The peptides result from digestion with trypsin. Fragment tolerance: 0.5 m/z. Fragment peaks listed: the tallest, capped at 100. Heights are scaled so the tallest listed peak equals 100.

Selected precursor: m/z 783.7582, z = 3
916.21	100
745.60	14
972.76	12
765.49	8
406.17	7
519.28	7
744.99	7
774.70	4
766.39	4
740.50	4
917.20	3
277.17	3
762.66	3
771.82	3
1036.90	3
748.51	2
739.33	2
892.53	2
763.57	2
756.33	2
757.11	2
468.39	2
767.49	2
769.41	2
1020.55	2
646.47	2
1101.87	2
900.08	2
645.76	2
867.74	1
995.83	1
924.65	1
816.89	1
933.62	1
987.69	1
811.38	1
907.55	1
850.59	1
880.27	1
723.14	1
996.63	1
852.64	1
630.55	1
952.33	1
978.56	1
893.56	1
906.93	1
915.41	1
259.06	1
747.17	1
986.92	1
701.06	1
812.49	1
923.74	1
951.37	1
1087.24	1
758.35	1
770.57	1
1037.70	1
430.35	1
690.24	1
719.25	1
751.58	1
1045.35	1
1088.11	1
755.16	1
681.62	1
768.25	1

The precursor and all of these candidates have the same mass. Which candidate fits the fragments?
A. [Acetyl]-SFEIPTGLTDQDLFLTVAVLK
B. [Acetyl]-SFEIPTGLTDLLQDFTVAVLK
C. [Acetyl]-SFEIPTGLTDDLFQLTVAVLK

B, [Acetyl]-SFEIPTGLTDLLQDFTVAVLK. b and y ion matches: 12 for A, 14 for B and 12 for C.

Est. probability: 0.99
Fragment assignments: 892.53 -> y8, 916.21 -> y17++, 972.76 -> y18++, 277.17 -> b2, 406.17 -> b3, 519.28 -> b4, 756.33 -> b7-H2O, 893.56 -> y8 iso1